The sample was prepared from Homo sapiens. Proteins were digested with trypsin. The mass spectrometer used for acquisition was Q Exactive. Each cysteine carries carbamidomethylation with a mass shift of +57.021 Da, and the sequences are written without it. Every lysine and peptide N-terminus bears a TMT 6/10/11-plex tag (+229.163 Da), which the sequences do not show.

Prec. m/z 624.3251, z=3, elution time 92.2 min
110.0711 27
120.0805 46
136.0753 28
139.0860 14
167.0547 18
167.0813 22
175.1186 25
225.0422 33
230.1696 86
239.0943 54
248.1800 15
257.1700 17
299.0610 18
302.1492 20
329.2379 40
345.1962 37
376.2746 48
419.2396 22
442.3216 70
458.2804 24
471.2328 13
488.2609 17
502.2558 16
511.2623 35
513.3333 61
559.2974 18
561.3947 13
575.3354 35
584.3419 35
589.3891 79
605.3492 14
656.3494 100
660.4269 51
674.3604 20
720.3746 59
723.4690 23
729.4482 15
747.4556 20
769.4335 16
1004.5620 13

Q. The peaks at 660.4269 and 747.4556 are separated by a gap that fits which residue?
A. Taking the difference yields 87.0287, in agreement with serine (S), residue mass 87.0320.

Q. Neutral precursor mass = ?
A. Neutral mass: 1869.953 Da; formula: (m/z − 1.00728) × 3.

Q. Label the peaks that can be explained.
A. 656.3494 y6-H3PO4, 230.1696 cleaved tag, 589.3891 b3, 442.3216 b2, 660.4269 b4, 120.0805 imm(F), 329.2379 b1, 175.1186 y1, 419.2396 y3, 747.4556 b5, 559.2974 y5-H3PO4, 488.2609 y4-H3PO4, 769.4335 y7-H3PO4, 729.4482 b5-H2O, 1004.5620 b7, 561.3947 a3

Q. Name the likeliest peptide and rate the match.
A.
1. VLFASQEIPAS(+79.97)PFR - firm

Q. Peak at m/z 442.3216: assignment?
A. m/z 442.3216, ion b2, the first 2 residues (VL), charge 1+.

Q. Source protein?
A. Filamin-B (FLNB, O75369), residues 823 to 836.

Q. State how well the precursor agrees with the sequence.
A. Taking 624.3270 as the calculated m/z, the error equals -3.1 ppm.

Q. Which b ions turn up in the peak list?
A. b1, b2, b3, b4, b5 and b7.